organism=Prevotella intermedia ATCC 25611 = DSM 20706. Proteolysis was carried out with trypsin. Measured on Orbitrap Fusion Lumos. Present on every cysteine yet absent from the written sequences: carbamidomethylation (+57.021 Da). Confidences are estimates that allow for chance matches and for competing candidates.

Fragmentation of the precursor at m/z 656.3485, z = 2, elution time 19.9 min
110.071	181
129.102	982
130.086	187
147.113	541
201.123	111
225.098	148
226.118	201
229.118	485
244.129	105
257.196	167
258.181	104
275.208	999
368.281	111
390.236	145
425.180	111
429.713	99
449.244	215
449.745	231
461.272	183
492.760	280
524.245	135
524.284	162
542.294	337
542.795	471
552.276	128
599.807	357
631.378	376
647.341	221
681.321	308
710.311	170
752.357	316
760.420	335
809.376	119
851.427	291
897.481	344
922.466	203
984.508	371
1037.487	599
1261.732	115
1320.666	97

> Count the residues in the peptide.
Length: 12 residues.

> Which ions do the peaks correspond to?
y1 +K at 147.113, y2 +K at 275.208, y3 +D at 390.236, y4 +A at 461.272, y6 +AV at 631.378, y7 +E at 760.420, y8 +H at 897.481, y8(2+) at 449.244, y9 +S at 984.508, y9(2+) at 492.760, y10(2+) +V at 542.294, y11(2+) +D at 599.807, b2 +ID at 229.118, b5 +VSH at 552.276, b6 +E at 681.321, b7 +A at 752.357, b8 +V at 851.427, b9 +A at 922.466, b10 +D at 1037.487, y1-18 at 129.102, y1-17 at 130.086, y2-18 at 257.196, y2-17 at 258.181, a2 at 201.123, a5 at 524.284, parent-18(2+) at 647.341, int(SH) at 225.098, int(DK) at 244.129, int(SHEA) at 425.180, Imm-H at 110.071, y8(2+) isotope at 449.745

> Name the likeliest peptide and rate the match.
IDVSHEAVADKK
Est. probability: 99%

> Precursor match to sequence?
The error is -0.4 ppm, given a calculated m/z of 656.3488.